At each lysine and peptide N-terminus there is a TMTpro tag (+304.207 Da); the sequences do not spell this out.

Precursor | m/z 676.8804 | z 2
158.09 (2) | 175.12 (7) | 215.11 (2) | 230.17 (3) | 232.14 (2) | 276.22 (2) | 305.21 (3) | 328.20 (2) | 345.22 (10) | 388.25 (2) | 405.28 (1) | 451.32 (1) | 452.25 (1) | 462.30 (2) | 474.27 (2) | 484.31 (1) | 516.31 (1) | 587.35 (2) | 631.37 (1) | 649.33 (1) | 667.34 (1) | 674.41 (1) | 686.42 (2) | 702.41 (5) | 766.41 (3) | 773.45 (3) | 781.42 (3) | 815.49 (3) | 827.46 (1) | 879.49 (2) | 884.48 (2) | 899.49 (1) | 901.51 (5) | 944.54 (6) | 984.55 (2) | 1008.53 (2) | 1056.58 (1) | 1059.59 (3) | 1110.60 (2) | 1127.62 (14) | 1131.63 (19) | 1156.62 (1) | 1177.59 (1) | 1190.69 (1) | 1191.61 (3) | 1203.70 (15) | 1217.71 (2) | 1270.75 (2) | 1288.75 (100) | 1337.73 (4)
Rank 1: M(+15.99)QSVIELGR [99%]
Formula: C51[13C]7H102N14[15N]2O18S; Theoretical neutral mass: 1351.7454 Da; Precursor error: +0.6 ppm; Intensity explained: 26%; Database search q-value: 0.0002; Neutral mass: 1351.746 Da
Fragment matches: 158.09: y_1-NH3 | 175.12: y_1 | 215.11: y_2-NH3 | 232.14: y_2 | 305.21: whole tag | 328.20: y_3-NH3 | 345.22: y_3 | 452.25: b_1 | 474.27: y_4 | 516.31: b_2-CH4SO | 587.35: y_5 | 649.33: b_3-H2O | 667.34: b_3 | 686.42: y_6 | 702.41: b_4-CH4SO | 766.41: b_4 | 773.45: y_7 | 815.49: b_5-CH4SO | 879.49: b_5 | 884.48: y_8-NH3 | 901.51: y_8 | 944.54: b_6-CH4SO | 1008.53: b_6

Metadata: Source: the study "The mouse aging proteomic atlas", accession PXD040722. The sample analysed here came from Mus musculus. Recorded for this sample: strain: C57BL/6J; genotype: wild type; mixed in run: ages 6, 15, 24 and 30 months. Digestion enzyme: trypsin. The instrument used was Orbitrap Fusion Lumos.